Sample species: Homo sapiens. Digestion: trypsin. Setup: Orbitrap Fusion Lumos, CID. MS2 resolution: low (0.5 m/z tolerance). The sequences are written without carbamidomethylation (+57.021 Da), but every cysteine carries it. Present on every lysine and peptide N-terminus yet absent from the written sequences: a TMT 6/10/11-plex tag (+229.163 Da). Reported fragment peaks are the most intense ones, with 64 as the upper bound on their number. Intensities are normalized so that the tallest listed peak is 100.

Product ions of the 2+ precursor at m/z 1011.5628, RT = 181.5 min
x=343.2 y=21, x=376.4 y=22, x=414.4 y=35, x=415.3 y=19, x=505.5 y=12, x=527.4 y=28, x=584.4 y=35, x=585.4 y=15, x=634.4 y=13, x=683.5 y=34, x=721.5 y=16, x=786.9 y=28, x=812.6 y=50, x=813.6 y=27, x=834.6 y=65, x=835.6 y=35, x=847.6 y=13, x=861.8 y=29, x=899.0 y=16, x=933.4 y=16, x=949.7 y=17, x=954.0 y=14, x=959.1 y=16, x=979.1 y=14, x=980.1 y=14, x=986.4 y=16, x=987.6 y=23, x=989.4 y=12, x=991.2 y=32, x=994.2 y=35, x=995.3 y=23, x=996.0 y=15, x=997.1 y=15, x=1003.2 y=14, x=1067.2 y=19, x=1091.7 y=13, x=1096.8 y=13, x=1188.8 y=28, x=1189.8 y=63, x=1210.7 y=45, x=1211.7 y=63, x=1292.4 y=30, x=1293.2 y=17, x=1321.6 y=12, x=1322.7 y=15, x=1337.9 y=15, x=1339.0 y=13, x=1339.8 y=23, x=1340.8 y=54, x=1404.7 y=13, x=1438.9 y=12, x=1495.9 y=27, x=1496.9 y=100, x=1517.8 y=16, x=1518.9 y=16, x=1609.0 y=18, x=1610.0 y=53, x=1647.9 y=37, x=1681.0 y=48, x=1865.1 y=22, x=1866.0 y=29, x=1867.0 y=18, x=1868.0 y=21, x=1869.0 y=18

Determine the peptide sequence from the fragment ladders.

In neutral form, the 2+ precursor at m/z 1011.5628 has a mass of 2021.111 Da.

y fragments, read from the C-terminus, starting with one water and one proton (19.018):
y1 376.4: +357.4 = K(+229.16)
y2 505.5: +129.1 = E
y3 634.4: +128.9 = E
y4 721.5: +87.1 = S
y5 834.6: +113.1 = L/I
y6 949.7: +115.1 = D
y? 1210.7: +261.0 = possibly C(+57.02) + T, or F + N, or M(+15.99) + N
y? 1339.8: +129.1 = E
y? 1438.9: +99.1 = V
y? 1495.9: +57.0 = G
y? 1609.0: +113.1 = L/I
The last y ion falls 413.1 short of MH+, which corresponds to possibly A + L/I, or P + S, after taking off the terminal +229.16

b series read N-terminus first; origin at a proton (1.007):
b1 343.2: +342.2 = L/I with the terminal +229.16
b2 414.4: +71.2 = A
b3 527.4: +113.0 = L/I
b4 584.4: +57.0 = G
b5 683.5: +99.1 = V
b6 812.6: +129.1 = E
b? 1188.8: +376.2 = an open gap
b? 1517.8: +329.0 = an open gap
Gap between the last b ion and the whole peptide (MH+, less water): 486.3 = possibly E + K(+229.16)

That gives LALGVE<261.0>DLSEEK; these steps do not settle the rest. I and L are not distinguished.

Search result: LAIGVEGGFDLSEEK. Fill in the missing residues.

The gap of 261.0 is GGF, calculated 261.111.
Peptide mass: 2021.109 Da (calculated).

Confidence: 99%
What each peak is: b1 343.2, y1 376.4, b2 414.4, y2 505.5, b3 527.4, b4 584.4, b4 iso1 585.4, y3 634.4, b5 683.5, y4 721.5, b6 812.6, b6 iso1 813.6, y5 834.6, y5 iso1 835.6, y6 949.7, b10 1188.8, y9 1210.7, y10-17 1322.7, y10 1339.8, y11 1438.9, y12 1495.9, b13 1517.8, b13 iso1 1518.9, y13 1609.0